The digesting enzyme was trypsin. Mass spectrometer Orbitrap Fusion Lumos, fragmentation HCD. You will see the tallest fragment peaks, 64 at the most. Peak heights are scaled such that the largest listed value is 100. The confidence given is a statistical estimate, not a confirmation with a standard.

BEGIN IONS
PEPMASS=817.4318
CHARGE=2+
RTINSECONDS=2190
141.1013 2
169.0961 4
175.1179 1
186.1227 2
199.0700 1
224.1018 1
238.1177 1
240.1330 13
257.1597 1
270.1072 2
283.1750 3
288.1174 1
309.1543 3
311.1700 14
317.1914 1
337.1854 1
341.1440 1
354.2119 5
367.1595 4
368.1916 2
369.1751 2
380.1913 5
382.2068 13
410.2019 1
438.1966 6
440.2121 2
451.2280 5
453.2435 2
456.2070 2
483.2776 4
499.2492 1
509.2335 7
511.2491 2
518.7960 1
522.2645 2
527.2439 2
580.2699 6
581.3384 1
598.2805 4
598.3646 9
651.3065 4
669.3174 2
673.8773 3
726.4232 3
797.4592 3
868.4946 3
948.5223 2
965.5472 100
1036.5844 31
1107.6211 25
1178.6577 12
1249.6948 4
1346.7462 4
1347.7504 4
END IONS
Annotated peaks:
175.1179	y1
317.1914	y3
598.3646	y6
726.4232	y7
797.4592	y8
868.4946	y9
965.5472	y10
483.2776	y10++
1036.5844	y11
518.7960	y11++
1107.6211	y12
1178.6577	y13
1249.6948	y14
1346.7462	y15
673.8773	y15++
288.1174	b3
456.2070	b5
527.2439	b6
598.2805	b7
669.3174	b8
581.3384	y6-NH3
948.5223	y10-NH3
199.0700	b2-H2O
270.1072	b3-H2O
367.1595	b4-H2O
438.1966	b5-H2O
509.2335	b6-H2O
580.2699	b7-H2O
651.3065	b8-H2O
499.2492	a6
141.1013	internal AP-CO
169.0961	internal AP
240.1330	internal APA
311.1700	internal APAA
368.1916	internal PAAQ
382.2068	internal PAAAA
1347.7504	y15 13C
Proposed peptides:
#1 ESAPAAAAPAAQPALAAR | 99%
Modified residues: none
Formula: C70H116N22O23
Share of listed intensity explained: 88%
Backbone bonds with an ion: 12 of 17
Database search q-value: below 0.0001